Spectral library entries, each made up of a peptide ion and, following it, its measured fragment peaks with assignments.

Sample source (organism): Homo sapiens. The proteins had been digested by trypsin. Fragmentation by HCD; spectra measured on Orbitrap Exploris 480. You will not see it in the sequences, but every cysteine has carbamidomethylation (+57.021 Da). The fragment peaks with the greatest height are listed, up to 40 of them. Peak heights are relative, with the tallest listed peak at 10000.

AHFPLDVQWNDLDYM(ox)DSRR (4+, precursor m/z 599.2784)
  (120.081 6353) [imm(F)]
  (136.076 2373) [imm(Y)]
  (143.118 5195)
  (147.113 1544)
  (159.092 5723) [imm(W)]
  (171.113 3936)
  (175.119 1404) [y(1)]
  (199.180 2837)
  (209.103 2074) [b(2)]
  (227.175 4126)
  (233.165 4421)
  (244.165 1818)
  (261.160 1605)
  (356.171 3293) [b(3)]
  (422.193 2612) [y(6) 2+]
  (534.795 2219)
  (536.248 2817) [y(8) 2+]
  (590.308 1879)
  (594.264 1479)
  (618.784 2393) [y(10)-CH4SO 2+]
  (650.783 5649) [y(10) 2+]
  (681.336 7197) [b(6)]
  (711.822 2908) [y(11)-CH4SO 2+]
  (734.332 1904)
  (743.823 10000) [y(11) 2+]
  (745.383 2388)
  (767.339 1989)
  (778.889 2010)
  (780.402 3027) [b(7)]
  (799.339 2356) [y(12)-NH3 2+]
  (807.851 1685) [y(12) 2+]
  (836.414 1469)
  (859.426 3218)
  (864.427 1548)
  (868.463 1569)
  (898.401 1807)
  (908.461 1667) [b(8)]
  (937.462 5273)
  (955.497 1927)
  (972.510 4075)
Reliability: 99%